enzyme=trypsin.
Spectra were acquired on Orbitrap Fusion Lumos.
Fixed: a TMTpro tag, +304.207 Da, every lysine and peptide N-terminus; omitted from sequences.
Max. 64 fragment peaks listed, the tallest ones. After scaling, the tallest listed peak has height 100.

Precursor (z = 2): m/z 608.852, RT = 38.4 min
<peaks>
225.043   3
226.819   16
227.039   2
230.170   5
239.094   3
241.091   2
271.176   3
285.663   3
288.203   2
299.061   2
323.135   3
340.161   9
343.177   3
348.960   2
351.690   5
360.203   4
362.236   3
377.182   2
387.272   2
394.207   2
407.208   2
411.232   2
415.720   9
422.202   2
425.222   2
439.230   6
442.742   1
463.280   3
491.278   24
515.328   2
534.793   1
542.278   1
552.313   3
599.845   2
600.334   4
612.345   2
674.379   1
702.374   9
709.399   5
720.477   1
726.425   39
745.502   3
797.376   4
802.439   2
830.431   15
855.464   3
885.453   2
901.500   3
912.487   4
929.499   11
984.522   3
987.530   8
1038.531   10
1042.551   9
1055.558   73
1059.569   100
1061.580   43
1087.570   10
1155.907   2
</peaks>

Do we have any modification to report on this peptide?
None.

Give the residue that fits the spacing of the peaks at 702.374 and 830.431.
Gap 128.057: glutamine (Q), residue mass 128.059.

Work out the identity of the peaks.
271.18 -> y2-NH3; 288.20 -> y2; 340.16 -> int PNQ; 362.24 -> b1; 387.27 -> y3; 439.23 -> int PNQV; 463.28 -> a2; 491.28 -> b2; 515.33 -> y4; 552.31 -> int PNQVI; 599.85 -> p-H2O^2; 600.33 -> p-NH3^2; 612.35 -> y5-NH3; 674.38 -> a4; 702.37 -> b4; 709.40 -> y6-NH3; 726.43 -> y6; 802.44 -> a5; 830.43 -> b5; 855.46 -> y7; 901.50 -> a6; 929.50 -> b6

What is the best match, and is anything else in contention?
GEPNQVIR
Confidence in the match: 0.99